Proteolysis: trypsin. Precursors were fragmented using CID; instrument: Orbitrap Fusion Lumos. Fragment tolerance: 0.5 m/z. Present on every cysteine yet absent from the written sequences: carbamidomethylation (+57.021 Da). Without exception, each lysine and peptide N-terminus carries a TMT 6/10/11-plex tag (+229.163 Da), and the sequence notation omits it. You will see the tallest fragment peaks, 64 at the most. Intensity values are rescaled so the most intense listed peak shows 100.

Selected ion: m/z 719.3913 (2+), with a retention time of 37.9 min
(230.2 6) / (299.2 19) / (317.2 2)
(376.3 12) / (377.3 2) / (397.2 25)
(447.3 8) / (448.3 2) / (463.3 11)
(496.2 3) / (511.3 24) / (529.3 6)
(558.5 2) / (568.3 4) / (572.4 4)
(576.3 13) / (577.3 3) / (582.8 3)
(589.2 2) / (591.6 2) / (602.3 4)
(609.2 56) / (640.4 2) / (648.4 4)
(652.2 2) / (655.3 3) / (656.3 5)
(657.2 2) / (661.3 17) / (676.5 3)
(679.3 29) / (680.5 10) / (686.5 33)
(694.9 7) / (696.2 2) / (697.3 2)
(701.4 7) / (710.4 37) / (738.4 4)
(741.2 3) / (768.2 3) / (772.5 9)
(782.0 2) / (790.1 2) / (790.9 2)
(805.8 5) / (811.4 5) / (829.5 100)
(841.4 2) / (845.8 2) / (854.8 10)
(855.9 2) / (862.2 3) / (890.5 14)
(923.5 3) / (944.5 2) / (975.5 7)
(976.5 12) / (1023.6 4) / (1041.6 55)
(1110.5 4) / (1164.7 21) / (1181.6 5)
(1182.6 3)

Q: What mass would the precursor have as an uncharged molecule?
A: Evaluating 2 × (m/z − 1.00728) gives 1436.768 Da.

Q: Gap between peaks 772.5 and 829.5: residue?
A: Observed 57.0, residue mass 57.0, matched to glycine (G).

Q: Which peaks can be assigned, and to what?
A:
376.3 → y1+
463.3 → y2+
576.3 → y3+
772.5 → y5+
829.5 → y6+
1041.6 → y8+
397.2 → b1+
609.2 → b3+
975.5 → b7+
558.5 → y3-H2O+
811.4 → y6-H2O+
1023.6 → y8-H2O+
511.3 → b3-H3PO4+
568.3 → b4-H3PO4+
648.4 → b4-H2O+
710.4 → p-H2O++
377.3 → y1+ 13C
577.3 → y3+ 13C

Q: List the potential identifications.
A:
* S[Phospho]PDGPVLSK, 99%

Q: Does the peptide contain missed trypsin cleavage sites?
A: No, none.